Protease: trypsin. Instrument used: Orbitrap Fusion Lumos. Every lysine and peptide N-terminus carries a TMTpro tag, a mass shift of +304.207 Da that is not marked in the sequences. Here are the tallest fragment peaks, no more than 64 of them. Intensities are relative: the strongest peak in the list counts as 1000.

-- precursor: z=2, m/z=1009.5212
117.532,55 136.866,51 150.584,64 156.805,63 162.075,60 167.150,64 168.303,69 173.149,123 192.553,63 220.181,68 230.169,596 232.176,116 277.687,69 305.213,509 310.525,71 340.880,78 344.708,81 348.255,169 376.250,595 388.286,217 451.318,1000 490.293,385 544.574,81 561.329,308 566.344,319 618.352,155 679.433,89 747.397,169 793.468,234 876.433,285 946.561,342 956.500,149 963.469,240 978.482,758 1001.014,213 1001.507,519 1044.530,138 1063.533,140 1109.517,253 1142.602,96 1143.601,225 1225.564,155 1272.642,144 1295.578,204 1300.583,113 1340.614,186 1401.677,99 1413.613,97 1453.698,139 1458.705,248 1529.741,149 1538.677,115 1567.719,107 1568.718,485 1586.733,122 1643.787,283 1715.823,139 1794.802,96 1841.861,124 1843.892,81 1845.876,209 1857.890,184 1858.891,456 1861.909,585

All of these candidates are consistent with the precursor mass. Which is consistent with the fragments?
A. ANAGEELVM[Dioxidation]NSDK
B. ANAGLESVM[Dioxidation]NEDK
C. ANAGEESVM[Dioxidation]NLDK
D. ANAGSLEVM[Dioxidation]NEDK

(C)
Series b and y, matched ions: 10 for A, 7 for B, 15 for C and 7 for D.

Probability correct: 90%
Marked peaks: 451.32 y1; 566.34 y2; 679.43 y3; 793.47 y4; 956.50 y5; 1142.60 y7; 376.25 b1; 490.29 b2; 561.33 b3; 618.35 b4; 747.40 b5; 876.43 b6; 963.47 b7; 1225.56 b9; 1567.72 b12; 1044.53 b8-H2O; 348.26 a1; 1001.01 precursor-NH3++; 305.21 whole tag